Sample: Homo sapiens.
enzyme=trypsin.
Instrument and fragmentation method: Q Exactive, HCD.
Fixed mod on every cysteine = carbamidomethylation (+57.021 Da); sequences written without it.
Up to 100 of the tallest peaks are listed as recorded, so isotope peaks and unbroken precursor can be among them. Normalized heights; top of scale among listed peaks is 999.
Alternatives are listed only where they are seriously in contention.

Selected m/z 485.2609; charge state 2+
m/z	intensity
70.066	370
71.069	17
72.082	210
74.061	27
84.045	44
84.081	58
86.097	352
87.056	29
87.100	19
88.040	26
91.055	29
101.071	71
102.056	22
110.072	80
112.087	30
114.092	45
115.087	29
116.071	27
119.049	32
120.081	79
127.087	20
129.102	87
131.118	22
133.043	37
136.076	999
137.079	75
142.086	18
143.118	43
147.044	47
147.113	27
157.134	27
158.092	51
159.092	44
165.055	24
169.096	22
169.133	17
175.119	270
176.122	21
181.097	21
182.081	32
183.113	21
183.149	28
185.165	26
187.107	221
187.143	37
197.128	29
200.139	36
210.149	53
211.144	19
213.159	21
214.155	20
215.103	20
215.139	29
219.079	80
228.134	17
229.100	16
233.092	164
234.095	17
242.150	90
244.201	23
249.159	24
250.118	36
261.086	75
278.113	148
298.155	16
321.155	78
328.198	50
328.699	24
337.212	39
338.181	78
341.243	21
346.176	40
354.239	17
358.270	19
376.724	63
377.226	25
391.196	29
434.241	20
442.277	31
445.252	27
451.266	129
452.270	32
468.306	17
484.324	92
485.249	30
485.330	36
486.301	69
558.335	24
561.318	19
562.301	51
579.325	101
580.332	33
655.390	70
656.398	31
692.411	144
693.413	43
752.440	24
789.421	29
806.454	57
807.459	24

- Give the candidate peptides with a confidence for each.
  YNLQIYR
Confidence: secure, 99%

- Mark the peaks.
  y1 at 175.12 | y2 at 338.18 | y3 at 451.27 | y4 at 579.33 | y5 at 692.41 | y6 at 806.45 | b2 at 278.11 | b3 at 391.20 | y1-NH3 at 158.09 | y2-NH3 at 321.16 | y3-NH3 at 434.24 | y4-H2O at 561.32 | y4-NH3 at 562.30 | y6-NH3 at 789.42 | b2-NH3 at 261.09 | a2 at 250.12 | internal NL-CO at 200.14 | internal LQ-CO at 214.16 | internal NL at 228.13 | internal LQ at 242.15 | Q-NH3 immonium at 84.05 | L/I immonium at 86.10 | N immonium at 87.06 | Q immonium at 101.07 | R-NH3 immonium at 112.09 | Y immonium at 136.08 | L/I immonium+i at 87.10 | Y immonium+i at 137.08 | y1+i at 176.12 | y3+i at 452.27 | y4+i at 580.33 | y5+i at 693.41 | y6+i at 807.46

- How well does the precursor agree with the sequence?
  Error in ppm: -0.7 (calculated m/z 485.2613).

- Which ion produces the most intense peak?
  mz=136.076; ion=Y immonium; description=the immonium ion of tyrosine

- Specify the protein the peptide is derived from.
  SLAM family member 5 (CD84, Q9UIB8), residues 124 to 130.

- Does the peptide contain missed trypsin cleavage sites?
  Zero missed sites.